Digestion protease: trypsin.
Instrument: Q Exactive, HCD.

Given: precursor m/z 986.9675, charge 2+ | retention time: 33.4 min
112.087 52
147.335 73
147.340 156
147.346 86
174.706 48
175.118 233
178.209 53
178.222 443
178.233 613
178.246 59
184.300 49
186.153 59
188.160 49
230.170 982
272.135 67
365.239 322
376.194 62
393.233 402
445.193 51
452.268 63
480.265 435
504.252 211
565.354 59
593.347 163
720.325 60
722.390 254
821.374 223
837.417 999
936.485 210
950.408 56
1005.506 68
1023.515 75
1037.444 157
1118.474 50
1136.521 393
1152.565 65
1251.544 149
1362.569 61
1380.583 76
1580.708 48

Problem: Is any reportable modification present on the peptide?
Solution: Yep: a TMT 6/10/11-plex tag on the N-terminus.

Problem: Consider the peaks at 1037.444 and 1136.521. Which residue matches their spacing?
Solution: Delta = 99.077; match: valine (V) (residue mass 99.068).

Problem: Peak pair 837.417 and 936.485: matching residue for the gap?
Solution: The match is valine (V): gap 99.068, residue mass 99.068.

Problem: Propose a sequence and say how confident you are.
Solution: (+229.16)-YSLEDVSETSEQSNR - near certain, 99%

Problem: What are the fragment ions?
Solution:
mz,ion
112.087,imm. R-NH3
175.118,y1
230.170,whole tag
272.135,y2-NH3
365.239,a1
376.194,y3
393.233,b1
445.193,internal-SLED
452.268,a2
480.265,b2
504.252,y4
565.354,a3
593.347,b3
720.325,y6
722.390,b4
821.374,y7
837.417,b5
936.485,b6
950.408,y8
1005.506,b7-H2O
1023.515,b7
1037.444,y9
1136.521,y10
1152.565,b8
1251.544,y11
1362.569,y12-H2O
1380.583,y12
1580.708,y14

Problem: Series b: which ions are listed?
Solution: b1, b2, b3, b4, b5, b6, b7 and b8.

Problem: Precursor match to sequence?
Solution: The calculated value is m/z 986.9685, and the resulting error is -1.0 ppm.

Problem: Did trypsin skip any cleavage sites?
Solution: Missed sites: 0.

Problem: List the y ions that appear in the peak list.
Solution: y1, y3, y4, y6, y7, y8, y9, y10, y11, y12 and y14.